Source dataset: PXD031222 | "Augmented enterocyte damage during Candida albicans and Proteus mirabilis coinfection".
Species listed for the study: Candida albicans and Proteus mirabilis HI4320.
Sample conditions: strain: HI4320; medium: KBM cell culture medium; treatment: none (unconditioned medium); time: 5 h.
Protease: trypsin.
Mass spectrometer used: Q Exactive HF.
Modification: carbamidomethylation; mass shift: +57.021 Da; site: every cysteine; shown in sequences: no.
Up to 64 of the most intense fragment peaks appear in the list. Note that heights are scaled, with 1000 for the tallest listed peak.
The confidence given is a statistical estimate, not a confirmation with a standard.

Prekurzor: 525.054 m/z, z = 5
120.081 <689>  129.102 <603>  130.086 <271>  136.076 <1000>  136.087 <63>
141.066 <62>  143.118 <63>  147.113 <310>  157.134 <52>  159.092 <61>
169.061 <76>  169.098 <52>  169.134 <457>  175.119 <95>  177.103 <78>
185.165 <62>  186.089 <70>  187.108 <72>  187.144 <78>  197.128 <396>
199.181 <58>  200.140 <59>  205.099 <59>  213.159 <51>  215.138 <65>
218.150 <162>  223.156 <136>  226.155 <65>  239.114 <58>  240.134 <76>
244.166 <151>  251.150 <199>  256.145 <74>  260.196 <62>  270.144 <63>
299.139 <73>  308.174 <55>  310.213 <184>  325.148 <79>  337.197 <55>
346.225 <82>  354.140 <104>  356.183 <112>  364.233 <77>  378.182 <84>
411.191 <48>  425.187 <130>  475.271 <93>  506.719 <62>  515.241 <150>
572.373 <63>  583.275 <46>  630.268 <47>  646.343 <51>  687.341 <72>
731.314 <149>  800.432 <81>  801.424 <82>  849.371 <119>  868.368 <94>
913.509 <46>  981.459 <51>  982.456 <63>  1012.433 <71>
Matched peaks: y(1) +K at 147.113, y(2) +A at 218.150, y(3) +C at 378.182, y(4) +H at 515.241, y(5) +D at 630.268, y(6) +T at 731.314, y(7) +H at 868.368, y(8) +L at 981.459, b(5)++ at 325.148, b(7) +AE at 849.371, b(7)++ at 425.187, b(8) +Y at 1012.433, b(8)++ at 506.719, y(1)-H2O at 129.102, y(1)-NH3 at 130.086, y(2)-H2O at 200.140, b(3)-H2O at 356.183, internal PVI at 310.213, internal HTD at 354.140, internal ILH at 364.233, Y immonium at 136.076, y(8) 13C at 982.456
Peptide matches:
  HVHQM[Oxidation]AEYYGVPVILHTDHCAK | secure
Molecular formula: C116H173N33O33S2 | Bond coverage: 11 of 21 | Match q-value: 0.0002 | From protein: Fructose-bisphosphate aldolase (fbaA, B4EUH9) | Protein positions: 93-114 | Observed mass: 2620.234 Da | Peptide ends: one end was not made by the enzyme